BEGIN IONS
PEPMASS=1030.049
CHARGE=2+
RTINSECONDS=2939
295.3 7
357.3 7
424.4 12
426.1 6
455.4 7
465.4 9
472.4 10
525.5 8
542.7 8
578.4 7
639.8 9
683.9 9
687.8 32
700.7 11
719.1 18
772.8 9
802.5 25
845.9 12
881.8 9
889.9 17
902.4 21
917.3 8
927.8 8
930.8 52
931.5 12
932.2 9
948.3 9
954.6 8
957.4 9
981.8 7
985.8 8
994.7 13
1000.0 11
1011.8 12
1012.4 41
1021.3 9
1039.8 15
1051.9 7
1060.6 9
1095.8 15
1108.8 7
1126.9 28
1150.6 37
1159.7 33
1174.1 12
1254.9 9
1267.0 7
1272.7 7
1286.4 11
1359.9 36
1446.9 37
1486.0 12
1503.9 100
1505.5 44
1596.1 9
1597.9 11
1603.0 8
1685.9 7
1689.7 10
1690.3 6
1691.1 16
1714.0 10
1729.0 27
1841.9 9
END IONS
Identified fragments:
ion	m/z
y6	687.8
y7 +D	802.5
y9 +EE	1060.6
y10 +V	1159.7
y11 +L	1272.7
y12 +S	1359.9
y13 +S	1446.9
y14 +G	1503.9
y15 +V	1603.0
y16²⁺ +S	845.9
y17²⁺ +L	902.4
y18²⁺ +G	930.8
y19²⁺ +Q	994.7
b8	700.7
b17	1729.0
b18 +L	1841.9
b19²⁺ +A	957.4
y11-H2O	1254.9
y14-H2O	1486.0
y19-H2O²⁺	985.8
b11-H2O	981.8
b16-H2O	1596.1
prec-H2O²⁺	1021.3
Hits:
1. AQGLSVGSSLVEEDKLDLAK 0.99
PTMs: none
Share of listed intensity explained: 49%
Cleavages seen: 16 of 19
Order not shown by the fragments: K15-D17

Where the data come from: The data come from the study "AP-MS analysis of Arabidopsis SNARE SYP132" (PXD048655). The biological source of the sample is Arabidopsis thaliana. The sample was digested using trypsin. The fragmentation method was CID, and the measurements were made on LTQ Orbitrap Elite. The fragment scans are low resolution (about ±0.5 m/z).